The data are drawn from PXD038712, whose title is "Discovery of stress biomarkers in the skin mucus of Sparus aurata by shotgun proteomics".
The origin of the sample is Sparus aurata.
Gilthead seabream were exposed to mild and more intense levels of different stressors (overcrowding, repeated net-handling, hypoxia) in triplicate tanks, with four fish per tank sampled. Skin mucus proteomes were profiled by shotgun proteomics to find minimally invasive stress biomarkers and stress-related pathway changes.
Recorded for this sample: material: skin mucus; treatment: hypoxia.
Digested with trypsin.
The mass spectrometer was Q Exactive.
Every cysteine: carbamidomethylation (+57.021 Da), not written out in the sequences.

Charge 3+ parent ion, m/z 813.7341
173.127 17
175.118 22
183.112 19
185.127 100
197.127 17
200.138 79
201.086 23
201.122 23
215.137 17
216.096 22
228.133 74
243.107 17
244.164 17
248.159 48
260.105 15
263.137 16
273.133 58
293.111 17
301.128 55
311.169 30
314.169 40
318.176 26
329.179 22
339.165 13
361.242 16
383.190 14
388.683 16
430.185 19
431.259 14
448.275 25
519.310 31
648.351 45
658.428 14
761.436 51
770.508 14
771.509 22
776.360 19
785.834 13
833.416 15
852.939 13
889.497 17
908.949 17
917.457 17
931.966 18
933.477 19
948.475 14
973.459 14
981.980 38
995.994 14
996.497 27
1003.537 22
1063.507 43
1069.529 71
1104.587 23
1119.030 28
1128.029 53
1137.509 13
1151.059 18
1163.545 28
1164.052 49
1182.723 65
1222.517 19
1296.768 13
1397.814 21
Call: LAEYEEERDSLTNQLEASLTK, 99%
Chemical formula: C103H167N27O41; Theoretical neutral mass: 2438.1813 Da; Matched intensity: 41%; Backbone bonds with an ion: 16 of 20; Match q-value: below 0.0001; Measured neutral mass: 2438.180 Da
Peak labels: 185.127: b2, 248.159: y2, 314.169: b3, 361.242: y3, 448.275: y4, 519.310: y5, 648.351: y6, 761.436: y7, 852.939: y15(2+), 889.497: y8, 908.949: y16-NH3(2+), 917.457: y16(2+), 973.459: y17-NH3(2+), 981.980: y17(2+), 1003.537: y9, 1063.507: y18(2+), 1104.587: y10, 1119.030: y19-H2O(2+), 1128.029: y19(2+), 1163.545: y20(2+), 1164.052: y20(2+)+i, 1222.517: b10
Likely also present: NLTNPNTVIILIGNK (2+, m/z 812.47): 228.133: b2, 318.176: y3, 329.179: b3, 431.259: y4, 770.508: y7